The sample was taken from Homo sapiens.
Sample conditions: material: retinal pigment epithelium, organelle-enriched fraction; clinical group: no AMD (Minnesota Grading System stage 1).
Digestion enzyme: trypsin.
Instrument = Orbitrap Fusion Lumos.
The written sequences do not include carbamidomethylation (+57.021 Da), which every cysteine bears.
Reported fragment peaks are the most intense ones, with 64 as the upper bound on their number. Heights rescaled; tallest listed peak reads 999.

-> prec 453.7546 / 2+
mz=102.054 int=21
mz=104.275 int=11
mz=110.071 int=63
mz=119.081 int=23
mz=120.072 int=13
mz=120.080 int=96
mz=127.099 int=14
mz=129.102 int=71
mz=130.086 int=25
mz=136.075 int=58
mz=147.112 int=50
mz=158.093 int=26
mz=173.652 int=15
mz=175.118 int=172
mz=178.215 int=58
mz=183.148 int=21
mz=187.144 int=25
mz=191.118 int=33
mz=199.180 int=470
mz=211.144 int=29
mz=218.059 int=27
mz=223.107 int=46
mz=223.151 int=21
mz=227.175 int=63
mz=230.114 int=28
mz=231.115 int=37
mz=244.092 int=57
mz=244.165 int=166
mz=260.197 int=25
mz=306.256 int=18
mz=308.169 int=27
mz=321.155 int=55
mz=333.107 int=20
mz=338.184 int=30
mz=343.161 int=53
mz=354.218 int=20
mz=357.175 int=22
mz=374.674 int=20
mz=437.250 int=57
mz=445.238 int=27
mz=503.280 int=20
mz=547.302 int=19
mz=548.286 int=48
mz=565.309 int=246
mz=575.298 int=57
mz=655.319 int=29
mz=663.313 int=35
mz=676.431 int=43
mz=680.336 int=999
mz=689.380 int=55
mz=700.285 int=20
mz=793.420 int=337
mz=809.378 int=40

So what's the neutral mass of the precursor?
Neutral mass: 905.495 Da; formula: (m/z − 1.00728) × 2.

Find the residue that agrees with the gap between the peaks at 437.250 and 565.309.
Peak-to-peak difference 128.059; matches glutamine (Q), residue mass 128.059.

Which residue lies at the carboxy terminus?
Arginine, symbol R.

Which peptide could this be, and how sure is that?
1. IIDQVYR (secure, 99%)

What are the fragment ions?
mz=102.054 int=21 ?
mz=104.275 int=11 ?
mz=110.071 int=63 ?
mz=119.081 int=23 ?
mz=120.072 int=13 ?
mz=120.080 int=96 ?
mz=127.099 int=14 ?
mz=129.102 int=71 ?
mz=130.086 int=25 ?
mz=136.075 int=58 Y immonium
mz=147.112 int=50 ?
mz=158.093 int=26 y1-NH3
mz=173.652 int=15 ?
mz=175.118 int=172 y1
mz=178.215 int=58 ?
mz=183.148 int=21 ?
mz=187.144 int=25 ?
mz=191.118 int=33 ?
mz=199.180 int=470 a2
mz=211.144 int=29 ?
mz=218.059 int=27 ?
mz=223.107 int=46 ?
mz=223.151 int=21 ?
mz=227.175 int=63 b2
mz=230.114 int=28 ?
mz=231.115 int=37 ?
mz=244.092 int=57 internal-DQ
mz=244.165 int=166 ?
mz=260.197 int=25 ?
mz=306.256 int=18 ?
mz=308.169 int=27 ?
mz=321.155 int=55 y2-NH3
mz=333.107 int=20 ?
mz=338.184 int=30 y2
mz=343.161 int=53 internal-DQV
mz=354.218 int=20 ?
mz=357.175 int=22 internal-IDQ
mz=374.674 int=20 ?
mz=437.250 int=57 y3
mz=445.238 int=27 parent-NH3²⁺
mz=503.280 int=20 ?
mz=547.302 int=19 y4-H2O
mz=548.286 int=48 y4-NH3
mz=565.309 int=246 y4
mz=575.298 int=57 ?
mz=655.319 int=29 ?
mz=663.313 int=35 y5-NH3
mz=676.431 int=43 ?
mz=680.336 int=999 y5
mz=689.380 int=55 ?
mz=700.285 int=20 ?
mz=793.420 int=337 y6
mz=809.378 int=40 ?

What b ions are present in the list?
b2.

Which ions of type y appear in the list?
y1, y2, y3, y4, y5 and y6.

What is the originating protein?
Plexin-B2 (PLXNB2, O15031), residues 1494 to 1500.

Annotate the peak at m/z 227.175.
The ion at m/z 227.175 is b2, corresponding to the first 2 residues (II), charge 1+.